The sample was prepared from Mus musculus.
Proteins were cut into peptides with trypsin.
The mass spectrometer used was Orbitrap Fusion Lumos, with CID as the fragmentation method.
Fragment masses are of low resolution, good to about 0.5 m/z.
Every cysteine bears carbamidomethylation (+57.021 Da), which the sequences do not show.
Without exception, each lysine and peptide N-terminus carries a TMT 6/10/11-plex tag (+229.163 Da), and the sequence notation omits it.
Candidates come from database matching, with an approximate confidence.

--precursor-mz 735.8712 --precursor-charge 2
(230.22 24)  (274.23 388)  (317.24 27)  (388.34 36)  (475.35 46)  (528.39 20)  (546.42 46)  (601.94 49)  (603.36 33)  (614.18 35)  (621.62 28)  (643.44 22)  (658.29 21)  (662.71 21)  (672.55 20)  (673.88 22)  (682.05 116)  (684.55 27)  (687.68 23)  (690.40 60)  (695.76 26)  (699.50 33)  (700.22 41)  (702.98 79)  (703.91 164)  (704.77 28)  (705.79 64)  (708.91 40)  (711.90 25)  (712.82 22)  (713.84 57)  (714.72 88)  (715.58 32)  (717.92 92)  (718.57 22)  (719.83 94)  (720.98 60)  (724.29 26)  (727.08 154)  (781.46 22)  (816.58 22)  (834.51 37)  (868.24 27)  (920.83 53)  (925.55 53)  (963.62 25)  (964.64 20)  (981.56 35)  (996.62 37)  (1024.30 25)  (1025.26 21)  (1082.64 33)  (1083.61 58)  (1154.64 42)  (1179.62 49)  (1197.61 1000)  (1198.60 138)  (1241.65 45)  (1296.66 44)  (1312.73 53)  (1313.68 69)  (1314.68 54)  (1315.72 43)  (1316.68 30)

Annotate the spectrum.
274.23 → y2 +VR
781.46 → y7
925.55 → y9 +GS
996.62 → y10 +A
1083.61 → y11 +S
1154.64 → y12 +A
317.24 → b1 +S
388.34 → b2 +A
475.35 → b3 +S
546.42 → b4 +A
603.36 → b5 +G
690.40 → b6 +S
834.51 → b8 +GS
981.56 → b9 +F
1082.64 → b10 +T
1197.61 → b11 +D
1296.66 → b12 +V
528.39 → b4-H2O
963.62 → b9-H2O
1179.62 → b11-H2O
727.08 → prec-H2O 2+
1198.60 → b11 iso1

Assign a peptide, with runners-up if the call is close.
SASAGSGSFTDVR, probability 99%

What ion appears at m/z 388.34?
m/z 388.34 = b2; the first 2 residues (SA), charge 1+.

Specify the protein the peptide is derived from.
Fibronectin (Fn1, P11276), residues 278 to 290.